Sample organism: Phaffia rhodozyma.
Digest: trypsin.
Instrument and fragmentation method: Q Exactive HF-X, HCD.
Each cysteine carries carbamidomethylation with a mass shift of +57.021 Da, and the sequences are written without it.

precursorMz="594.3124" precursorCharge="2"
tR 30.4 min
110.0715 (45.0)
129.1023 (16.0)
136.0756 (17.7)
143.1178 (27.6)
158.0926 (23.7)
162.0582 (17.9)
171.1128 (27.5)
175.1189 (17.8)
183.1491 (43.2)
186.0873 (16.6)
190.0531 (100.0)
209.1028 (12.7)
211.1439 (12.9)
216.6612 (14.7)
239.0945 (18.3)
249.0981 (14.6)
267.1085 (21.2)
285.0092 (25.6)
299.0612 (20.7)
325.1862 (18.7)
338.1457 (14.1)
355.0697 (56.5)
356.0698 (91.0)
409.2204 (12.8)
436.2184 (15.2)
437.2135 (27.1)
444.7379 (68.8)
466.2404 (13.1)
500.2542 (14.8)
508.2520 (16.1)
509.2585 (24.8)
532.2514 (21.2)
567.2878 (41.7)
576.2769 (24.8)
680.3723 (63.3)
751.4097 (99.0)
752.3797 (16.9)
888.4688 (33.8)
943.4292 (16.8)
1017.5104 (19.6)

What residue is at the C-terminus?
That is arginine (R).

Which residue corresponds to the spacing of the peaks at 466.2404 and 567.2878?
Gap: 101.0474 | Match: threonine (T) | Residue mass: 101.0477

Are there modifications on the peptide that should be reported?
Modifications to report: none.

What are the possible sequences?
AVEHALTAGYR
P(correct): 99%

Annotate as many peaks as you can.
110.0715: immonium H, 136.0756: immonium Y, 143.1178: a2, 158.0926: y1-NH3, 171.1128: b2, 175.1189: y1, 209.1028: internal HA, 249.0981: internal EH-H2O, 267.1085: internal EH, 338.1457: internal EHA, 409.2204: a4, 437.2135: b4, 444.7379: y8++, 466.2404: y4, 500.2542: y9-H2O++, 508.2520: b5, 509.2585: y9++, 567.2878: y5, 680.3723: y6, 751.4097: y7, 888.4688: y8, 1017.5104: y9

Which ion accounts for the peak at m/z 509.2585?
The peak at m/z 509.2585 is assigned to y9++, which represents the last 9 residues (EHALTAGYR), charge 2+.

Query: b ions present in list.
b2, b4 and b5.

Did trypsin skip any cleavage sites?
No missed sites.